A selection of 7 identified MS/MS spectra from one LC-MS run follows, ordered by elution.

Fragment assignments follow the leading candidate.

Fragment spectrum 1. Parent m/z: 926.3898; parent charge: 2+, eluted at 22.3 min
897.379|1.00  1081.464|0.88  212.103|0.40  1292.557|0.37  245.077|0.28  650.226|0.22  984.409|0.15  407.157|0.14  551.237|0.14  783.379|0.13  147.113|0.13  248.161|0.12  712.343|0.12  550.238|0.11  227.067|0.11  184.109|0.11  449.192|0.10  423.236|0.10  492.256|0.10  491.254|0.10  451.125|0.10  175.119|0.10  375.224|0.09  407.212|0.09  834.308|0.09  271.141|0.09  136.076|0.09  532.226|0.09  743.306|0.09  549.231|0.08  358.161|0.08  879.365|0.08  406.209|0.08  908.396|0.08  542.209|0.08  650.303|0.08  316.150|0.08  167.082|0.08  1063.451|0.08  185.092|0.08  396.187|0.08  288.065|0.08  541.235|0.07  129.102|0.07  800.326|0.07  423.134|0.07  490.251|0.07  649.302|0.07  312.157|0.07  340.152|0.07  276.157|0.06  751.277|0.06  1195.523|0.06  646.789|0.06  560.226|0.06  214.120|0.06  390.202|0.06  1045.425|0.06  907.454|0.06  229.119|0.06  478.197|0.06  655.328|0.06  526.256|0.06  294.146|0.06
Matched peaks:
147.11  y1 +K
248.16  y2 +T
526.26  y4 +YD
743.31  y6 +GC(cam)
800.33  y7 +G
897.38  y8 +P
449.19  y8^2
984.41  y9 +S
1081.46  y10 +P
541.24  y10^2
1292.56  y12 +PN
646.79  y12^2
245.08  b2 +ED
358.16  b3 +L
560.23  b5 +N(deam)S
129.10  y1-H2O
879.37  y8-H2O
1063.45  y10-H2O
532.23  y10-H2O^2
227.07  b2-H2O
340.15  b3-H2O
542.21  b5-H2O
167.08  internal SP-H2O
184.11  internal PN-CO
185.09  internal SP
212.10  internal PN
229.12  internal DL
316.15  internal LN(deam)S
396.19  internal SPNP
650.23  internal PGGC(cam)YD
136.08  immonium Y
Top candidate: EDLN(deam)SPNPSPGGC(cam)YDTK - very strong, 99%

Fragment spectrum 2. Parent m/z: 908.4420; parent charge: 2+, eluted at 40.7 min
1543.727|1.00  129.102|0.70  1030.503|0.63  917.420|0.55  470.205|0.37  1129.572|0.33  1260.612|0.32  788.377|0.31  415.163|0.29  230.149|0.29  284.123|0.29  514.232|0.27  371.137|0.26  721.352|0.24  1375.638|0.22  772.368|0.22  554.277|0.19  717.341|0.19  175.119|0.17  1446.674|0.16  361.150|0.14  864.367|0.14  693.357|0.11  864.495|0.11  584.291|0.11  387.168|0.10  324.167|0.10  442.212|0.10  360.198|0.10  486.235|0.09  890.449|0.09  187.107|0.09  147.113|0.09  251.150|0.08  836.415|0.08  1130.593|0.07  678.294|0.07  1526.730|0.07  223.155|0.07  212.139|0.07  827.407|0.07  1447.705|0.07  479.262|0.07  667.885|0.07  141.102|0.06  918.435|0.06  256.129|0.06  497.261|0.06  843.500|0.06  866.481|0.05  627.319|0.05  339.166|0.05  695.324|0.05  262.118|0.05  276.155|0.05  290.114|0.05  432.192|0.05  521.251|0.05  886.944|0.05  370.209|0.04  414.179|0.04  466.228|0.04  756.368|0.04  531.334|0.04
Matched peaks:
175.12  y1 +R
360.20  y3 +GQ
497.26  y4 +H
554.28  y5 +G
717.34  y6 +Y
788.38  y7 +A
917.42  y8 +E
1030.50  y9 +I
1129.57  y10 +V
1260.61  y11 +M
1375.64  y12 +D
1446.67  y13 +A
1543.73  y14 +P
772.37  y14^2
836.42  y15^2 +K
370.21  b3 +(carb)-TKP
827.41  y15-H2O^2
256.13  b2-NH3
284.12  internal PAD
415.16  internal PADM
514.23  internal PADMV
627.32  internal PADMVI
Top candidate: (carb)-TKPADMVIEAYGHGQR - very strong, 99%

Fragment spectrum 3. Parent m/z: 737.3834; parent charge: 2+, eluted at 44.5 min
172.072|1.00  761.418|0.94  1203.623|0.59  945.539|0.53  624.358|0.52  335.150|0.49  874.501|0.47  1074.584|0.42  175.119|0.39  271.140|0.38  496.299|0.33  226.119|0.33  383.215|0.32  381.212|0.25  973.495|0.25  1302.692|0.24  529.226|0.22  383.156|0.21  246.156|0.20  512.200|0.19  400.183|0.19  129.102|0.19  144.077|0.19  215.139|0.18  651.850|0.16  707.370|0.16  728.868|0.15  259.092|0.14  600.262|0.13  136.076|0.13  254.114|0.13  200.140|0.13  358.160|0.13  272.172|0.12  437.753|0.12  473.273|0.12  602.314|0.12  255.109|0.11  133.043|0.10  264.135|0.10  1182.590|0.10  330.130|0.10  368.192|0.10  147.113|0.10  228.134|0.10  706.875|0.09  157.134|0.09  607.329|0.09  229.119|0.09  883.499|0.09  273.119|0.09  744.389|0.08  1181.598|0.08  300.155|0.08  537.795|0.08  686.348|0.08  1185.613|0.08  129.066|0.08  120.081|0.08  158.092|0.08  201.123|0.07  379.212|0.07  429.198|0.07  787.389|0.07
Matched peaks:
175.12  y1 +R
246.16  y2 +A
383.22  y3 +H
496.30  y4 +L
624.36  y5 +Q
761.42  y6 +H
381.21  y6^2
874.50  y7 +L
437.75  y7^2
945.54  y8 +A
473.27  y8^2
1074.58  y9 +E
537.80  y9^2
1203.62  y10 +E
602.31  y10^2
1302.69  y11 +V
651.85  y11^2
172.07  b1 +(carb)-Q
271.14  b2 +V
400.18  b3 +E
529.23  b4 +E
600.26  b5 +A
158.09  y1-NH3
607.33  y5-NH3
744.39  y6-NH3
1185.61  y10-H2O
254.11  b2-NH3
383.16  b3-NH3
512.20  b4-NH3
144.08  a1
728.87  prec-NH3^2
201.12  internal VE-CO
229.12  internal VE
259.09  internal EE
330.13  internal EEA
358.16  internal VEE
379.21  internal LHQ
429.20  internal VEEA
Top candidate: (carb)-QVEEALHQLHAR - very strong, 99%

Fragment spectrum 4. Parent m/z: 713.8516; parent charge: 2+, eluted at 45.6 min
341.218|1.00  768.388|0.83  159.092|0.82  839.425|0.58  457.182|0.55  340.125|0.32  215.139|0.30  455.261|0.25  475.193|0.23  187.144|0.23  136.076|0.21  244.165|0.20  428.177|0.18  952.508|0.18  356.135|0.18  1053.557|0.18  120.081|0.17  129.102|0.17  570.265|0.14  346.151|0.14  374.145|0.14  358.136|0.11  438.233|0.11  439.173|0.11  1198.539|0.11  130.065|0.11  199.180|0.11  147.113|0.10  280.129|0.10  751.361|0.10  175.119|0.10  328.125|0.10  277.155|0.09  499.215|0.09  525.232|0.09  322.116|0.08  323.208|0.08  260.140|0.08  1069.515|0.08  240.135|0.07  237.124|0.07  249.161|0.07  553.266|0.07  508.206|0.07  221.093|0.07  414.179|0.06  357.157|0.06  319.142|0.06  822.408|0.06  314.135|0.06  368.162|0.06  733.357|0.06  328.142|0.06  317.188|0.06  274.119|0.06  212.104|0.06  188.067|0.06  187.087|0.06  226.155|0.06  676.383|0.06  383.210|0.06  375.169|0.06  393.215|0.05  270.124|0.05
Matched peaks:
147.11  y1 +K
244.17  y2 +P
341.22  y3 +P
455.26  y4 +N
768.39  y7 +PTD
839.43  y8 +A
952.51  y9 +L
1053.56  y10 +T
188.07  b2 +(carb)-GS
374.15  b3 +W
475.19  b4 +T
129.10  y1-H2O
226.16  y2-H2O
323.21  y3-H2O
438.23  y4-NH3
553.27  y5-NH3
751.36  y7-NH3
356.14  b3-H2O
457.18  b4-H2O
570.27  b5-H2O
346.15  a3
187.14  internal TL-CO
212.10  internal NP
215.14  internal TL
274.12  internal SW
314.14  internal PTD
357.16  internal SWT-H2O
375.17  internal SWT
428.18  internal PTDN
525.23  internal PTDNP
159.09  immonium W
Top candidate: (carb)-GSWTLAPTDNPPK - very strong, 99%

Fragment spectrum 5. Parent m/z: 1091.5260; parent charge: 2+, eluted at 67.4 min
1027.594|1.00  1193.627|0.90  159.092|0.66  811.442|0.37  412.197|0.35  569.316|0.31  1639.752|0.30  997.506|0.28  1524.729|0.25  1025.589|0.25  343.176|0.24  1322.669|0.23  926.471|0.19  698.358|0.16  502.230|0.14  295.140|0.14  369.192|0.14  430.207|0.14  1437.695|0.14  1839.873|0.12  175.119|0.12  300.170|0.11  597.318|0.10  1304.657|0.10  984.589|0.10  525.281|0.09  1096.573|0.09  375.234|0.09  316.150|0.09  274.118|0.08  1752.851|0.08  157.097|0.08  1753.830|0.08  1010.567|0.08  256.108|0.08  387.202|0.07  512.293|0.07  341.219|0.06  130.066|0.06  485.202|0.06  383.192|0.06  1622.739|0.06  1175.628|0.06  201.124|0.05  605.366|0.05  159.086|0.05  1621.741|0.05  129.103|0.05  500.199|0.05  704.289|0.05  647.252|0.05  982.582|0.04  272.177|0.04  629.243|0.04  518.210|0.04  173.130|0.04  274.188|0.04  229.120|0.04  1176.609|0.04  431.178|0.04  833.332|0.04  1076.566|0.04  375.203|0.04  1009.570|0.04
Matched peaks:
175.12  y1 +R
274.19  y2 +V
375.23  y3 +T
512.29  y4 +H
569.32  y5 +G
698.36  y6 +E
811.44  y7 +I
926.47  y8 +D
997.51  y9 +A
1096.57  y10 +V
1193.63  y11 +P
597.32  y11^2
1322.67  y12 +E
1437.70  y13 +D
1524.73  y14 +S
1639.75  y15 +D
1752.85  y16 +L
1839.87  y17 +S
157.10  b1 +(carb)-L
343.18  b2 +W
430.21  b3 +S
1176.61  y11-NH3
1304.66  y12-H2O
1621.74  y15-H2O
1622.74  y15-NH3
412.20  b3-H2O
525.28  b4-H2O
129.10  a1
173.13  internal SL-CO
201.12  internal SL
229.12  internal LD
256.11  internal WS-H2O
274.12  internal WS
316.15  internal SLD
369.19  internal WSL-H2O
383.19  internal PVAD
387.20  internal WSL
431.18  internal LDSD
502.23  internal WSLD
159.09  immonium W
Top candidate: (carb)-LWSLDSDEPVADIEGHTVR - very strong, 99%

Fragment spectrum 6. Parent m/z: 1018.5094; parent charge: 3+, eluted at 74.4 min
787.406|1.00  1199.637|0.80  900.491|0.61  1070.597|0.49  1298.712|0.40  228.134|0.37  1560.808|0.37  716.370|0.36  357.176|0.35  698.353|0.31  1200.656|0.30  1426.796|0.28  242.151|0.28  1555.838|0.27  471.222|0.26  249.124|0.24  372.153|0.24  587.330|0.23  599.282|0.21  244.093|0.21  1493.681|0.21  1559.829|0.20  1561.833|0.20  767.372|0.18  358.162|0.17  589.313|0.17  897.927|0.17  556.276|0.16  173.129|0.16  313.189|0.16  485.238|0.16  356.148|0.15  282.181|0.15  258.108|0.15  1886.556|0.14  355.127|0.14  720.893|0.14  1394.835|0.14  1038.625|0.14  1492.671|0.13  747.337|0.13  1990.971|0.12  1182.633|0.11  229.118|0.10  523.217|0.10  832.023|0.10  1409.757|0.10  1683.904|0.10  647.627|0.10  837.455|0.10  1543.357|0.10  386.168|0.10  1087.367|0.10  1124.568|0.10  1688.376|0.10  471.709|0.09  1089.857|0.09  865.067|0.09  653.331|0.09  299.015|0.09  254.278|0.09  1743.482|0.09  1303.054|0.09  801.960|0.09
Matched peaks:
587.33  y5
716.37  y6 +E
787.41  y7 +A
900.49  y8 +L
1070.60  y10 +GL
1199.64  y11 +E
1298.71  y12 +V
1555.84  y14 +EQ
228.13  b2 +(carb)-AL
471.22  b4 +QD
599.28  b5 +Q
698.35  b6 +V
1182.63  y11-NH3
1409.76  y13-NH3
767.37  b7-H2O
229.12  internal VE
242.15  internal LQ
244.09  internal QD
258.11  internal QE
357.18  internal LQD
372.15  internal QDQ
386.17  internal QEQ
485.24  internal LQDQ
Top candidate: (carb)-ALQDQVSIQSADAQEQVEGLLAENNALR - strong, 90%

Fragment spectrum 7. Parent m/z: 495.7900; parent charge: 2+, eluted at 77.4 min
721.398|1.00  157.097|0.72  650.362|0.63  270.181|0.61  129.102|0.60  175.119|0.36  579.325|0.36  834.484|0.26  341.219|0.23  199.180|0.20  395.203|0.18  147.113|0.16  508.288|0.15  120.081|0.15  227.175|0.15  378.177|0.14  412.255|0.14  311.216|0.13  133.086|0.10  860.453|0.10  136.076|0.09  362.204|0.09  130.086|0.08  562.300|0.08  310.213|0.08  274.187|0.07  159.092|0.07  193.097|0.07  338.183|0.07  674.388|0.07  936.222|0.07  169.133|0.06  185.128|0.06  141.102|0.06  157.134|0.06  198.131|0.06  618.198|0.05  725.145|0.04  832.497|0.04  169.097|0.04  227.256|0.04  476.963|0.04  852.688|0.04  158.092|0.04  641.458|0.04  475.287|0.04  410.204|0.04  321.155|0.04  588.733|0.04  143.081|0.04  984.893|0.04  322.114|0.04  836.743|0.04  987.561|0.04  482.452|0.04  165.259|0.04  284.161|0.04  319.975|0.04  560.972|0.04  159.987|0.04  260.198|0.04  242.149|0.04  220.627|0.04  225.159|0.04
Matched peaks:
175.12  y1 +R
338.18  y2 +Y
395.20  y3 +G
508.29  y4 +L
579.33  y5 +A
650.36  y6 +A
721.40  y7 +A
834.48  y8 +L
157.10  b1 +(carb)-L
270.18  b2 +L
341.22  b3 +A
412.26  b4 +A
158.09  y1-NH3
321.16  y2-NH3
378.18  y3-NH3
562.30  y5-NH3
129.10  a1
143.08  internal AA
157.13  internal LA-CO
185.13  internal LA
242.15  internal ALG
136.08  immonium Y
Top candidate: (carb)-LLAAALGYR - very strong, 99%

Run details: The sample under study is from Homo sapiens. For digestion, trypsin was used. Fragmentation type: HCD.